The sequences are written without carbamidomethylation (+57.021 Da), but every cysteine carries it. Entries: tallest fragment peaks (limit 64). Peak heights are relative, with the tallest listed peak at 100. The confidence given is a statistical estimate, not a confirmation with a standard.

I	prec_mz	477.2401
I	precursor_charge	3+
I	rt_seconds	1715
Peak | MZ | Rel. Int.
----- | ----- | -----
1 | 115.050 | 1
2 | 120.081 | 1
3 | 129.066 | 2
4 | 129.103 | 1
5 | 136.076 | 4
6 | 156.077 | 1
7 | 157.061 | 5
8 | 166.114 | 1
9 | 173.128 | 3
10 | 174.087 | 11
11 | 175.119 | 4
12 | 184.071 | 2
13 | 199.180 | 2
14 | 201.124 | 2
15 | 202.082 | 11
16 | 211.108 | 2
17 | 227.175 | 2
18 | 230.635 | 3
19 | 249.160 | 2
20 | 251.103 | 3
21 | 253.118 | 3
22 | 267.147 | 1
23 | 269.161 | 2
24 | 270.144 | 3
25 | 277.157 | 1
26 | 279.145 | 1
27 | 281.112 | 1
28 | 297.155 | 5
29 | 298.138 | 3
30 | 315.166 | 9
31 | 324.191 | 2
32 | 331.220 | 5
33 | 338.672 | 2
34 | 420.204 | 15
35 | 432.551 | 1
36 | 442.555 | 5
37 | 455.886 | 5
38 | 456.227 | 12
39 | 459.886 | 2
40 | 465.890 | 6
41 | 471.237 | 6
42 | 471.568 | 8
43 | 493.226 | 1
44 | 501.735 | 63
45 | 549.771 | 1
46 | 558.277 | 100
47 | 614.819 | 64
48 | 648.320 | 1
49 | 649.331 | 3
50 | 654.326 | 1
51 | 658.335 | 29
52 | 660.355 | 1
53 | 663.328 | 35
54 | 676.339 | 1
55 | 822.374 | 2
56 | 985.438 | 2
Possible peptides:
#1 NSLLYYSEERR, 0.99
Mods: none
Calculated monoisotopic mass: 1428.6997 Da
Precursor mass error: -0.9 ppm
Explained intensity: 79%
Bond coverage: 9 of 10
Observed mass: 1428.698 Da
Order not fixed by the main ion series: S7-E8
Assignments: [(175.119, "y1"), (331.220, "y2"), (166.114, "y2^2"), (230.635, "y3^2"), (676.339, "y5"), (338.672, "y5^2"), (420.204, "y6^2"), (501.735, "y7^2"), (558.277, "y8^2"), (614.819, "y9^2"), (658.335, "y10^2"), (202.082, "b2"), (315.166, "b3"), (822.374, "y6-17"), (985.438, "y7-17"), (493.226, "y7-17^2"), (649.331, "y10-18^2"), (184.071, "b2-18"), (297.155, "b3-18"), (298.138, "b3-17"), (174.087, "a2"), (471.237, "precursor-18^3"), (471.568, "precursor-17^3"), (173.128, "SL-28 internal"), (199.180, "LL-28 internal"), (201.124, "SL internal"), (227.175, "LL internal"), (249.160, "LY-28 internal"), (251.103, "YS internal"), (277.157, "LY internal"), (136.076, "Imm-Y")]

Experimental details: Fragmented using HCD. Source: synthetic peptides.